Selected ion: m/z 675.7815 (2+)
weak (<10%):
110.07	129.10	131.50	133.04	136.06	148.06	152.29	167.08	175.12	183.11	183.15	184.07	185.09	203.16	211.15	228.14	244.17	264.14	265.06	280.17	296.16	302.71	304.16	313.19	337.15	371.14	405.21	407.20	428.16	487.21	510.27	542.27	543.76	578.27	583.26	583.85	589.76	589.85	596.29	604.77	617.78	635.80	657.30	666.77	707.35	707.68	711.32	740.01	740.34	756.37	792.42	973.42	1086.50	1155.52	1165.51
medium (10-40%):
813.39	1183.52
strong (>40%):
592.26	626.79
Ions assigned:
ion	m/z
y1+ +R	175.12
y2+ +E	304.16
y3+ +T	405.21
y4+ +H	542.27
y5+ +D	657.30
y6+ +V	756.37
y7+ +G	813.39
y7++	407.20
y8+ +C(cam)	973.42
y8++	487.21
y9+ +L	1086.50
y9++	543.76
b2+ +PS(ph)	265.06
y10-H3PO4+	1155.52
y10-H3PO4++	578.27
b2-H3PO4+	167.08
b3-H3PO4+	280.17
b6-H3PO4+	596.29
b7-H3PO4+	711.32
parent-H3PO4++	626.79
Imm-H	110.07
Imm-C(cam)	133.04
Candidates:
1. PS(ph)LC(cam)GVDHTER (prob. 99%)
PTMs: phosphorylation on S2 and carbamidomethylation on C4; Molecular formula: C51H84N17O22PS; Calculated monoisotopic mass: 1349.5435 Da; Matched intensity: 36%; Backbone bonds with an ion: 9 of 10; Protein's organism: Homo sapiens

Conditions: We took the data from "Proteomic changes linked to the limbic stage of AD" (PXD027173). The biological material was derived from Homo sapiens. Recorded for this sample: material: brain tissue, perirhinal cortex; clinical group: Alzheimer's disease (Braak stage III-IV); extract: Fe(III)-IMAC phosphopeptide enrichment. For digestion, trypsin was used. MS/MS on Q Exactive HF, fragmentation by HCD.